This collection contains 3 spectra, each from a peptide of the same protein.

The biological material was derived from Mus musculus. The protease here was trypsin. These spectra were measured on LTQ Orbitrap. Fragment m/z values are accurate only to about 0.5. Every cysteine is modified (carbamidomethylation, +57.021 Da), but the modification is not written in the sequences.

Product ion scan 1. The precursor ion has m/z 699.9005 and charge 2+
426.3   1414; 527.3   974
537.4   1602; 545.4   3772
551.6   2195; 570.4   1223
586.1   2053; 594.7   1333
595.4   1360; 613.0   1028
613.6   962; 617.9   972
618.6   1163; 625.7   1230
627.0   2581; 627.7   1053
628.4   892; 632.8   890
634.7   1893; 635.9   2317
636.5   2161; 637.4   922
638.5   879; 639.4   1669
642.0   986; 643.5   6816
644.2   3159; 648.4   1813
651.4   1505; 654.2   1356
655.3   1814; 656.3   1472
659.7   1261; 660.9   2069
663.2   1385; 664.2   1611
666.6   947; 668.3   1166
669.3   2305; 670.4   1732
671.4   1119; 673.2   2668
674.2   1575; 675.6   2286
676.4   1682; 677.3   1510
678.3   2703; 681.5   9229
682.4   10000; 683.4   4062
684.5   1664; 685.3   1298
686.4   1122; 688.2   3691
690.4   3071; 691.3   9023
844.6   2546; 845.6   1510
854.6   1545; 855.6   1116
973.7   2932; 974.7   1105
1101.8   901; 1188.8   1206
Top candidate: LPSKEGNKPSTLK 99%
Fragment ions:
545.4: y5
844.6: y8
973.7: y9
1101.8: y10
551.6: y10^2
1188.8: y11
643.5: y12^2
426.3: b4
854.6: b8
537.4: b5-H2O
527.3: a5 or y5-H2O
691.3: prec-H2O^2
845.6: y8 iso1
974.7: y9 iso1

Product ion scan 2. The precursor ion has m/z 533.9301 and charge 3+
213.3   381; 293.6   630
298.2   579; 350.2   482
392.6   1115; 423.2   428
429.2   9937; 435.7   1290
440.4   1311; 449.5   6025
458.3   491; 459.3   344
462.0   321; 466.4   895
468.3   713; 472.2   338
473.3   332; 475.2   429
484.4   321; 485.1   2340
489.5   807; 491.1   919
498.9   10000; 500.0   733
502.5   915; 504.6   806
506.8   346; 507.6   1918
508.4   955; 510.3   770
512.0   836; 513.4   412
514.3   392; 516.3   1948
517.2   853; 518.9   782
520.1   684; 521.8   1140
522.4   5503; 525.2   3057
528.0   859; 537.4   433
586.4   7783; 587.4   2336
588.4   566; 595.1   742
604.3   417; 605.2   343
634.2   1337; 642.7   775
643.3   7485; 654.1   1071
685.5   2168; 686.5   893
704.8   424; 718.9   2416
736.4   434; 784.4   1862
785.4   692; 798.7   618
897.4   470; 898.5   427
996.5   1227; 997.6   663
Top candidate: EGEPDHHIVPNVEK 99%
Fragment ions:
489.5: y4
586.4: y5
685.5: y6
468.3: y8^2
643.3: y11^2
429.2: y11^3
491.1: y13^3
458.3: b8^2
507.6: b9^2
298.2: b3-H2O
784.4: b7-H2O
392.6: b7-H2O^2
897.4: b8-H2O
449.5: b8-H2O^2
996.5: b9-H2O
498.9: b9-H2O^2
587.4: y5 iso1
686.5: y6 iso1
785.4: b7-H2O iso1
997.6: b9-H2O iso1

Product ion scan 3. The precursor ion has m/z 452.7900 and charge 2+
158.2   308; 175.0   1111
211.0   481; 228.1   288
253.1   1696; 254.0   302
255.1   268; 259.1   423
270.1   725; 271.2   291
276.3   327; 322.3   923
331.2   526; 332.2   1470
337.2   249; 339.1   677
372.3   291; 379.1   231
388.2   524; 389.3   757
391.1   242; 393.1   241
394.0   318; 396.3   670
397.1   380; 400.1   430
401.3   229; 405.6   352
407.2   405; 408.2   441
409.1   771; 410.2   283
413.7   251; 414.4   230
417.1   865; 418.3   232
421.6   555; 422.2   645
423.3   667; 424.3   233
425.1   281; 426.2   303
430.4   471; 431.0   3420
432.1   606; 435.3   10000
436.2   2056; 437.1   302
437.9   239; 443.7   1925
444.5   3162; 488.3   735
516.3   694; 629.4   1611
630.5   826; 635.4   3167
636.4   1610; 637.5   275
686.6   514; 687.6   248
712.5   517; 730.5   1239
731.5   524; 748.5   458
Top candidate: LRFVLTR 99%
Fragment ions:
175.0: y1
276.3: y2
635.4: y5
270.1: b2
417.1: b3
516.3: b4
629.4: b5
730.5: b6
253.1: b2-NH3
712.5: b6-H2O
443.7: prec-H2O^2
630.5: b5 iso1
636.4: y5 iso1
731.5: b6 iso1

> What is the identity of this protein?
PDZ domain-containing protein 8 (Pdzd8, B9EJ80).

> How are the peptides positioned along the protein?
LRFVLTR (228-234), LPSKEGNKPSTLK (550-562), EGEPDHHIVPNVEK (791-804).

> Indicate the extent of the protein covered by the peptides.
Coverage: 34 of 1147 residues, 3%.